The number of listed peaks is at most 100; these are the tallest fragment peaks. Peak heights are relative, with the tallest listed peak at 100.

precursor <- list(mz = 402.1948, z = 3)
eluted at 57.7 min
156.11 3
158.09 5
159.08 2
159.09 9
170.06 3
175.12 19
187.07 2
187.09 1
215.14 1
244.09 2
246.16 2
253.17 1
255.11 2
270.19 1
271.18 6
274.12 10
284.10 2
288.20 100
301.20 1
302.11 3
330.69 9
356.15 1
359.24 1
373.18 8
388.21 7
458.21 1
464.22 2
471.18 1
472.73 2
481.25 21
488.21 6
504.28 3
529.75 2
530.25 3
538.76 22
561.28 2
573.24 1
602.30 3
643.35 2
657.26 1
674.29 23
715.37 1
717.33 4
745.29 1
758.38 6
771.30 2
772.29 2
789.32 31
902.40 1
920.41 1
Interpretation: GADWDRTDLR, probability 99%
Elemental formula: C50H77N17O18
Intensity explained: 73%
Bonds covered: 7 of 9
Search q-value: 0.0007
Protein match: Porin domain-containing protein (SPO2290, Q5LR41)
Position in protein: 106-115
Organism: Ruegeria pomeroyi
Precursor neutral mass: 1203.563 Da
Peak annotations:
ion	m/z
y1	175.12
y2	288.20
y4	504.28
y5^2+	330.69
y6^2+	388.21
y7^2+	481.25
y8^2+	538.76
b3	244.09
y1-17	158.09
y2-18	270.19
y2-17	271.18
y5-17	643.35
y6-17	758.38
y7-17^2+	472.73
y8-18^2+	529.75
y8-17^2+	530.25
internal AD-28	159.08
internal AD	187.07
internal DW-28	274.12
internal DW	302.11
internal DRT	373.18
internal WDR	458.21
internal DRTD	488.21
internal DWDR	573.24
imm W	159.09

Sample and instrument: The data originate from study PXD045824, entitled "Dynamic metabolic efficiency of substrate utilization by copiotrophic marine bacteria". Species in the dataset: Alteromonas macleodii and Ruegeria pomeroyi DSS-3. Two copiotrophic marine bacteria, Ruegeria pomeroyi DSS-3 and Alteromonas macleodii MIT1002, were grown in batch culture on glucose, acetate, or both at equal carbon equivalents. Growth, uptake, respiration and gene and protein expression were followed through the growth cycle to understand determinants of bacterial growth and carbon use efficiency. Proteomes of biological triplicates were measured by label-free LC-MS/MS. Digestion enzyme: trypsin. Tandem mass spectra were obtained on Orbitrap Fusion.